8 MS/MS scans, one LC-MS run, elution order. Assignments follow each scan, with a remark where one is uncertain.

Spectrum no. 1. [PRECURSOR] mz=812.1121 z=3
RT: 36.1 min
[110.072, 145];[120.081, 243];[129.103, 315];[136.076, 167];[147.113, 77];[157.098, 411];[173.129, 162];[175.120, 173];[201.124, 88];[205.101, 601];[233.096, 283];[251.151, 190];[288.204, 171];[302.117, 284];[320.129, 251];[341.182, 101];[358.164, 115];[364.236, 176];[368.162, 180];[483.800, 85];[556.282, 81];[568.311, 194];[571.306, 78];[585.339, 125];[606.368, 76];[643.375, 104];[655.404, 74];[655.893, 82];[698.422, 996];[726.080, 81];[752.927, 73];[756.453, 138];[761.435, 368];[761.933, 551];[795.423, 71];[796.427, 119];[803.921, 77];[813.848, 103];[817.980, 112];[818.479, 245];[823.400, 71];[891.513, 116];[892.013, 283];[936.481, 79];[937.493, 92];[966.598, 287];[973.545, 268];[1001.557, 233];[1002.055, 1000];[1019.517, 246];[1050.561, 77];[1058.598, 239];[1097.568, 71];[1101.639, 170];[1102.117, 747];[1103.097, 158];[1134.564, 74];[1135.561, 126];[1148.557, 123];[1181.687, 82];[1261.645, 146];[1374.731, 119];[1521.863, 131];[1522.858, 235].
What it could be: {"TMSIGYFLPDKNTPIIWRGPK": "near certain"}
Share of listed intensity explained: 39% | Observed mass: 2433.314 Da | Stretches of unproven order: T1-M2, G5-Y6, P9-D10, N12-T13, P14-I15, W17-P20
Fragment annotation:
- 120.08: imm F
- 129.10: y1-H2O
- 136.08: imm Y
- 147.11: y1
- 205.10: a2
- 233.10: b2
- 302.12: b3-H2O
- 320.13: b3
- 341.18: internal-PDK
- 368.16: internal-GYF
- 483.80: y8++
- 643.38: y5
- 655.40: y11++
- 752.93: y13-NH3++
- 756.45: y6
- 761.44: y13++
- 761.93: y13++ isotope
- 817.98: y14++
- 891.51: y15++
- 966.60: y8
- 1001.56: y17++
- 1181.69: y10
- 1521.86: y13
- 1522.86: y13 isotope

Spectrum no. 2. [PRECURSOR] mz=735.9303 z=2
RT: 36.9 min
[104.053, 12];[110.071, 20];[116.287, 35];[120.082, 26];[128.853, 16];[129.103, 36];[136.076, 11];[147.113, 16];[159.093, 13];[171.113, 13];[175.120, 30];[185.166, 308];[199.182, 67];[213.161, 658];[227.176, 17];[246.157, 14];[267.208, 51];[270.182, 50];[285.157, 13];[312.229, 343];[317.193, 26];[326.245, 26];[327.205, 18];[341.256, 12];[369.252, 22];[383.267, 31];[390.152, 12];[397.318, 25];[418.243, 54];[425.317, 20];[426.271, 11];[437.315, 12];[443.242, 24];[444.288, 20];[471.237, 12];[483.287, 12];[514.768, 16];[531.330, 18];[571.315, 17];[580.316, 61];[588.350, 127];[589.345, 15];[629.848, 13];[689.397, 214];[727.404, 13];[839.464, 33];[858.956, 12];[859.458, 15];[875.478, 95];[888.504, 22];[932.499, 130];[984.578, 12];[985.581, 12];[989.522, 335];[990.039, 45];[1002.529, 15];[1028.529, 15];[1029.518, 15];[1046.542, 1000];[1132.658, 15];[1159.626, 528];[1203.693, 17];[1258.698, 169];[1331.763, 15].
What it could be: {"VLVLGGGWTGLTAAR": "near certain"}
Share of listed intensity explained: 86% | Observed mass: 1469.846 Da | Stretches of unproven order: V1-L2
Fragment annotation:
- 159.09: imm W
- 171.11: internal-LG
- 175.12: y1
- 185.17: a2
- 213.16: b2
- 246.16: y2
- 270.18: internal-VLG
- 285.16: internal-LGGG
- 312.23: b3
- 317.19: y3
- 326.25: internal-LVL
- 327.21: internal-VLGG
- 383.27: internal-LVLG
- 397.32: a4
- 418.24: y4
- 425.32: b4
- 514.77: y11-H2O++
- 531.33: y5
- 580.32: y12++
- 588.35: y6
- 629.85: y13++
- 689.40: y7
- 875.48: y8
- 932.50: y9
- 989.52: y10
- 1028.53: y11-H2O
- 1029.52: y11-NH3
- 1046.54: y11
- 1159.63: y12
- 1258.70: y13

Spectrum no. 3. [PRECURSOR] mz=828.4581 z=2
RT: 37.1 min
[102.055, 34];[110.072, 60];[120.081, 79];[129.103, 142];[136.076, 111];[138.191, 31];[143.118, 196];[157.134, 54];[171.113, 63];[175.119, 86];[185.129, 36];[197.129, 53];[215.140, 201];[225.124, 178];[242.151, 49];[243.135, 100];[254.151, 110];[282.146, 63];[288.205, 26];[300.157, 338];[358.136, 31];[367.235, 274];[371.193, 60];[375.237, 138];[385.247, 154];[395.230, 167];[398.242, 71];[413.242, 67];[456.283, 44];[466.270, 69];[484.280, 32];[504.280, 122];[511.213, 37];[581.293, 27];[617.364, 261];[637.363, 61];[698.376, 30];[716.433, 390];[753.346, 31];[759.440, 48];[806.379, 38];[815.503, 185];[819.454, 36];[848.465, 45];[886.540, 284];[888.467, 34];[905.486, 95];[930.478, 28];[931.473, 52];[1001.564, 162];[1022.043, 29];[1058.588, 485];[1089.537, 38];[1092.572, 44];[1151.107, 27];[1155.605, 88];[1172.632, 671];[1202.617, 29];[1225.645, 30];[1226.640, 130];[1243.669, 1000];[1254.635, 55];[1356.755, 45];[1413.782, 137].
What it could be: {"ELGIANGDAVVLESLR": "near certain"}
Share of listed intensity explained: 78% | Observed mass: 1654.902 Da | Stretches of unproven order: E1-L2
Fragment annotation:
- 102.06: a1
- 143.12: internal-LG-CO
- 157.13: internal-IA-CO
- 171.11: internal-LG
- 175.12: y1
- 185.13: internal-IA
- 215.14: a2
- 225.12: b2-H2O
- 242.15: internal-GIA
- 243.14: b2
- 282.15: b3-H2O
- 288.21: y2
- 300.16: b3
- 358.14: internal-ANGD
- 375.24: y3
- 385.25: a4
- 395.23: b4-H2O
- 413.24: b4
- 456.28: a5
- 466.27: b5-H2O
- 484.28: b5
- 504.28: y4
- 581.29: b6-NH3
- 617.36: y5
- 716.43: y6
- 753.35: b8-NH3
- 815.50: y7
- 819.45: prec-H2O++
- 886.54: y8
- 1001.56: y9
- 1058.59: y10
- 1155.61: y11-NH3
- 1172.63: y11
- 1226.64: y12-NH3
- 1243.67: y12
- 1356.76: y13
- 1413.78: y14
Probable second peptide in the scan: MVEEIKPDFIVYIGPNPAAPGPK [z=3] - y4 398.24, y9 848.47, y10 905.49, b9 1089.54, b10 1202.62

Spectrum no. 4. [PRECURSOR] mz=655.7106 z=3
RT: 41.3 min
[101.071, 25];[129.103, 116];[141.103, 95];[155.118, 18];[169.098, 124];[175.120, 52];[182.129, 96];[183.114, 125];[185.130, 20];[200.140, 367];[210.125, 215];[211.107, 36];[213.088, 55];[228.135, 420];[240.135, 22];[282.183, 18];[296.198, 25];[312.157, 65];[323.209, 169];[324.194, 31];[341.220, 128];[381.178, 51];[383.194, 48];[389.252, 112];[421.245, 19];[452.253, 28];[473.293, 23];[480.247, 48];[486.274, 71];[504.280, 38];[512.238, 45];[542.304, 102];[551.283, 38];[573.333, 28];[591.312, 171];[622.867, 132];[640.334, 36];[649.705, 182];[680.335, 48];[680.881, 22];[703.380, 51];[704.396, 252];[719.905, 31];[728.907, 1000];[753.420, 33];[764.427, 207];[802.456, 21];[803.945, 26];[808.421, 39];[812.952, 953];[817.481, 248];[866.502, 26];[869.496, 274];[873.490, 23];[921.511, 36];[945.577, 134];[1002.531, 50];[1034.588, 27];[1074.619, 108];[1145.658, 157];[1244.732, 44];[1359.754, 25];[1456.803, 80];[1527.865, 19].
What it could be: {"QVIPAPDVAEKLLSDTLR": "near certain"}
Share of listed intensity explained: 90% | Observed mass: 1964.110 Da | Stretches of unproven order: Q1-V2, T16-L17
Fragment annotation:
- 101.07: a1
- 141.10: internal-PA-CO
- 169.10: internal-PA
- 175.12: y1
- 200.14: a2
- 210.13: b2-H2O
- 211.11: b2-NH3
- 213.09: internal-PD
- 228.14: b2
- 282.18: internal-IPA
- 312.16: internal-PDV
- 323.21: b3-H2O
- 324.19: b3-NH3
- 341.22: b3
- 381.18: internal-PAPD
- 383.19: internal-APDV
- 389.25: y3
- 421.25: b4-NH3
- 473.29: y8++
- 480.25: internal-PAPDV
- 486.27: y4-H2O
- 504.28: y4
- 512.24: internal-PDVAE
- 542.30: y15+++
- 551.28: internal-PAPDVA
- 573.33: y10++
- 591.31: y5
- 622.87: y11++
- 640.33: internal-PDVAEK
- 649.71: prec-H2O+++
- 703.38: b7-H2O
- 704.40: y6
- 719.91: y13-H2O++
- 728.91: y13++
- 764.43: y14++
- 802.46: b8-H2O
- 803.95: y15-H2O++
- 812.95: y15++
- 817.48: y7
- 869.50: y16++
- 873.49: b9-H2O
- 945.58: y8
- 1002.53: b10-H2O
- 1074.62: y9
- 1145.66: y10
- 1244.73: y11
- 1359.75: y12
- 1456.80: y13

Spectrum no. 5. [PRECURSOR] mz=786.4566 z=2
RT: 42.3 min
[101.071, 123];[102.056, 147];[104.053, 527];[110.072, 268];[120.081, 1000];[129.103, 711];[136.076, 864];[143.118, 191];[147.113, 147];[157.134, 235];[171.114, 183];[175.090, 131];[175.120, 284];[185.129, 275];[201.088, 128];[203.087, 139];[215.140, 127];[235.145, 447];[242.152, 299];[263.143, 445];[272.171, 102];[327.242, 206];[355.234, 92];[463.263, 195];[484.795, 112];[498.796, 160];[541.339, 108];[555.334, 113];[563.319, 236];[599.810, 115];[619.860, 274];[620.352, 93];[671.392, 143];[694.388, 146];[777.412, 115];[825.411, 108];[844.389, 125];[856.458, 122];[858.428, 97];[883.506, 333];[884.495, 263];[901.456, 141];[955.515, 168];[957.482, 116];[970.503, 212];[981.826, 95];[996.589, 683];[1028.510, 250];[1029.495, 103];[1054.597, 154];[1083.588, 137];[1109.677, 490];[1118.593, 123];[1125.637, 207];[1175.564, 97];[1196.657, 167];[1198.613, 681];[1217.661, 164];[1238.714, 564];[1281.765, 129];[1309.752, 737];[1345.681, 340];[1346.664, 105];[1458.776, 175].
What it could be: {"LAGIVTRGDLIEAMI": "very likely"}
Share of listed intensity explained: 39% | Observed mass: 1570.899 Da | Stretches of unproven order: L1-A2, T6-D9, M14-I15
Fragment annotation:
- 102.06: imm E
- 104.05: imm M
- 157.13: a2
- 185.13: b2
- 242.15: b3
- 263.14: y2
- 327.24: a4
- 355.23: b4
- 498.80: b10++
- 555.33: b11++
- 619.86: b12++
- 671.39: y6-H2O
- 694.39: y13++
- 883.51: b9
- 996.59: b10
- 1109.68: b11
- 1118.59: y10
- 1217.66: y11
- 1238.71: b12
- 1281.77: a13
- 1309.75: b13

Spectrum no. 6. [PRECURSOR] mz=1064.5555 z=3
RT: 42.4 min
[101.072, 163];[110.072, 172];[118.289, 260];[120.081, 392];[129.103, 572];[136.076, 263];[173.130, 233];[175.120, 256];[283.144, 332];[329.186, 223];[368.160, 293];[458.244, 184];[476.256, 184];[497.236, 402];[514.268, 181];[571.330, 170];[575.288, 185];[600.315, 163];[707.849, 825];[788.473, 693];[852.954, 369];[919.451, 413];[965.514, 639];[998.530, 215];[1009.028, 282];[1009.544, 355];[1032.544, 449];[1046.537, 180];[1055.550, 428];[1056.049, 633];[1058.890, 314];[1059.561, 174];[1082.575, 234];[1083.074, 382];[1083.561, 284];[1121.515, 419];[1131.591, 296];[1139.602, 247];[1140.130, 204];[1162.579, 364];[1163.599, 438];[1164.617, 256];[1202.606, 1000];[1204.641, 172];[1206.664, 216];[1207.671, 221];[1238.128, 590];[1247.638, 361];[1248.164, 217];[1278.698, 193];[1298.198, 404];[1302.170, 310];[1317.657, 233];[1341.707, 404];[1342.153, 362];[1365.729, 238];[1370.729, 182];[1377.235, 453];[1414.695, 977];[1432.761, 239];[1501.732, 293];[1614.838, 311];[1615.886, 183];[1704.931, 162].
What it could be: {"SIGAFLKAPGGWTSNPLESFVLSKEAAEER": "very likely"}
Share of listed intensity explained: 31% | Observed mass: 3190.645 Da | Stretches of unproven order: S1-A4, P9-N15, P16-E18, F20-V21, S23-E25, A26-E29
Fragment annotation:
- 120.08: imm F
- 173.13: a2
- 175.12: y1
- 283.14: internal-APGG
- 329.19: b4
- 458.24: b5-H2O
- 476.26: b5
- 571.33: b6-H2O
- 575.29: y5
- 788.47: b8
- 852.95: y15++
- 919.45: y8
- 1032.54: y9
- 1058.89: prec-NH3+++
- 1202.61: y22++
- 1238.13: y23++
- 1278.70: y11
- 1302.17: y24++
- 1365.73: y12

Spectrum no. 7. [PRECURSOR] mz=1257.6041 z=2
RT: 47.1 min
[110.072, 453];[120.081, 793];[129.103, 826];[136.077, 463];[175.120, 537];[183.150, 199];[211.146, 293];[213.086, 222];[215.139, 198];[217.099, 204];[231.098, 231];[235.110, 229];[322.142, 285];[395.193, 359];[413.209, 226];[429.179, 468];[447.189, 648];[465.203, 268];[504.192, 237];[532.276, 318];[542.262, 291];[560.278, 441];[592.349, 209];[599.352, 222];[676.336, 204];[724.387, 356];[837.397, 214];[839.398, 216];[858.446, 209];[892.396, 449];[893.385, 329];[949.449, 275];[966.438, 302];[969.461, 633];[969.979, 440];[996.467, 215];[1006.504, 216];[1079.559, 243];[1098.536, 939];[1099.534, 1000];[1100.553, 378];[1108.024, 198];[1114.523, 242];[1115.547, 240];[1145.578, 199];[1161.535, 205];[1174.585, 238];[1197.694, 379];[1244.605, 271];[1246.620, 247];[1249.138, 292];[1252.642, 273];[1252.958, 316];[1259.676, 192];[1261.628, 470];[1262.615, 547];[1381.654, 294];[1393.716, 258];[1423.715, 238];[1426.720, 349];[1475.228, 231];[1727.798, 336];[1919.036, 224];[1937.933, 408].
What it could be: {"ETFSLPLSSYQYPDYMNFIAK": "toss-up"}
Observed mass: 2513.194 Da
Fragment annotation:
- 120.08: imm F
- 129.10: y1-H2O
- 136.08: imm Y
- 213.09: b2-H2O
- 231.10: b2
- 447.19: b4-H2O
- 465.20: b4
- 560.28: b5-H2O
- 592.35: y5
- 1098.54: y9
- 1099.53: y9 isotope

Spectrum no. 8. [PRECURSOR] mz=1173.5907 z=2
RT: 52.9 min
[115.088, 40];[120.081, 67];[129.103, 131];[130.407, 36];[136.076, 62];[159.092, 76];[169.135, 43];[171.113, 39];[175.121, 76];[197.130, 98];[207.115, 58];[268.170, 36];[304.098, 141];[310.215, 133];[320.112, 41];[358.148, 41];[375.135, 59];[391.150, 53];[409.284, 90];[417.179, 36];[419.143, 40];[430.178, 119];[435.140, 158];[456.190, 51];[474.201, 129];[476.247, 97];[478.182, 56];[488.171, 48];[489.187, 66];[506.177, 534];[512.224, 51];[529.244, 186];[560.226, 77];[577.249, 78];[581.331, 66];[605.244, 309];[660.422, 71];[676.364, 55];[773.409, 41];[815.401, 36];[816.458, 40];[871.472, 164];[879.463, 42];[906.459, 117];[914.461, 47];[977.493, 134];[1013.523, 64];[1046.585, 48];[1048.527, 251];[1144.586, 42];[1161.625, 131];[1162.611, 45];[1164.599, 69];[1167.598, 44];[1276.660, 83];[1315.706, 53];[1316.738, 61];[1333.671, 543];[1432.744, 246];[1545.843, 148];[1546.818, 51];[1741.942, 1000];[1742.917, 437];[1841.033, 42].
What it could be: {"DMGMAVPVLVGDIAATESIATER": "near certain"}
Share of listed intensity explained: 70% | Observed mass: 2345.167 Da | Stretches of unproven order: D1-G3, P7-V8, T16-E17, S18-I19, A20-E22
Fragment annotation:
- 169.14: internal-VP-CO
- 171.11: internal-AV
- 175.12: y1
- 197.13: internal-VP
- 268.17: internal-AVP
- 304.10: b3
- 310.22: internal-PVL
- 320.11: internal-MGM
- 391.15: internal-MGMA
- 409.28: internal-VPVL
- 435.14: b4
- 476.25: y4
- 478.18: a5
- 488.17: b5-H2O
- 506.18: b5
- 577.25: a6
- 581.33: internal-PVLVGD
- 605.24: b6
- 676.36: y6
- 773.41: y15++
- 871.47: y17++
- 906.46: y8
- 914.46: b9
- 977.49: y9
- 1013.52: b10
- 1048.53: y10
- 1144.59: y11-NH3
- 1161.63: y11
- 1164.60: prec-H2O++
- 1276.66: y12
- 1333.67: y13
- 1432.74: y14
- 1545.84: y15
- 1741.94: y17
- 1841.03: y18

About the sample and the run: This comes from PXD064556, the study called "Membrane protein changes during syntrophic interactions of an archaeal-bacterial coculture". The study's record names Nitratidesulfovibrio vulgaris str. Hildenborough and Methanococcus maripaludis S2. Recorded for this sample: material: whole cells; medium: CCMA medium, anaerobic, 37 °C; time: stationary phase. The enzyme used for digestion was trypsin. The measurements used Orbitrap Exploris 480 as the mass spectrometer and HCD for fragmentation.